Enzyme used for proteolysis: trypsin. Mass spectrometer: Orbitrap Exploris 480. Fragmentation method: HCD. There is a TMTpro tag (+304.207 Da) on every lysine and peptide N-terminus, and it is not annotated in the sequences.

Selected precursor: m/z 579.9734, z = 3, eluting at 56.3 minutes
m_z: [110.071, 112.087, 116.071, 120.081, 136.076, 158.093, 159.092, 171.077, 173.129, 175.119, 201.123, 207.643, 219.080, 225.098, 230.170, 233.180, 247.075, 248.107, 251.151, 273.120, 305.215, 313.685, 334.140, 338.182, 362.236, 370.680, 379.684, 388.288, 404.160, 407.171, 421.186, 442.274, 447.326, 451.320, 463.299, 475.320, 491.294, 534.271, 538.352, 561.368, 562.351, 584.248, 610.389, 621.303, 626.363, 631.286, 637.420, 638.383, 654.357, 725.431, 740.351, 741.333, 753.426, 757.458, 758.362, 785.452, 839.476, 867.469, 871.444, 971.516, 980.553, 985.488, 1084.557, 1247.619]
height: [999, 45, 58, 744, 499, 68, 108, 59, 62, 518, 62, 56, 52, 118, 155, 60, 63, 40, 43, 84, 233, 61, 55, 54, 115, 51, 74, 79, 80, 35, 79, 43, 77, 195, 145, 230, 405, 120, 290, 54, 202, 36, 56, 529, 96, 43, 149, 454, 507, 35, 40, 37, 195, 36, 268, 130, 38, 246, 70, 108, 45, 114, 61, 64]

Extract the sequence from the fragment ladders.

The uncharged mass of the precursor at m/z 579.9734 (3+) is 1736.898 Da.

Stepping through the y ions from the C-terminus, beginning from water plus a proton (19.018):
y1 175.119: +156.101 = R
y3 421.186: +246.067 = a gap (could be D + M, in either order)
y4 534.271: +113.085 = L/I
y5 621.303: +87.032 = S
y6 758.362: +137.059 = H
y7 871.444: +113.082 = L/I
y8 985.488: +114.044 = N
y9 1084.557: +99.069 = V
y10 1247.619: +163.062 = Y
Last y ion to whole peptide (MH+): 490.29 = W with the terminal +304.21

b series, read from the N-terminus, starting from a proton (1.007):
b1 491.294: +490.287 = W with the terminal +304.21
b2 654.357: +163.063 = Y
b3 753.426: +99.069 = V
b4 867.469: +114.043 = N
b5 980.553: +113.084 = L/I

That gives WYVNLHSL<gap 246.067>R; these steps do not settle the rest. Read L as L or I.

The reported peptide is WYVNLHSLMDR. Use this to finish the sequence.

246.067: MD, 246.067 by calculation
The whole peptide comes to 1736.899 Da, against 1736.898 measured.

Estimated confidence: 99%
Explained peaks:
mz,ion
110.071,imm H
621.303,y5
175.119,y1
654.357,b2
136.076,imm Y
491.294,b1
758.362,y6
867.469,b4
305.215,tag ion
753.426,b3
463.299,a1
534.271,y4
225.098,internal HS
985.488,y8
159.092,imm W
626.363,a2
273.120,y2-NH3
404.160,y3-NH3
421.186,y3
379.684,y6++
871.444,y7
158.093,y1-NH3
1247.619,y10
247.075,internal MD
201.123,internal SL
173.129,internal SL-CO
1084.557,y9
338.182,internal LHS
219.080,internal MD-CO
370.680,y6-H2O++
112.087,imm R-NH3
980.553,b5
251.151,internal LH
740.351,y6-H2O
839.476,a4
741.333,y6-NH3
725.431,a3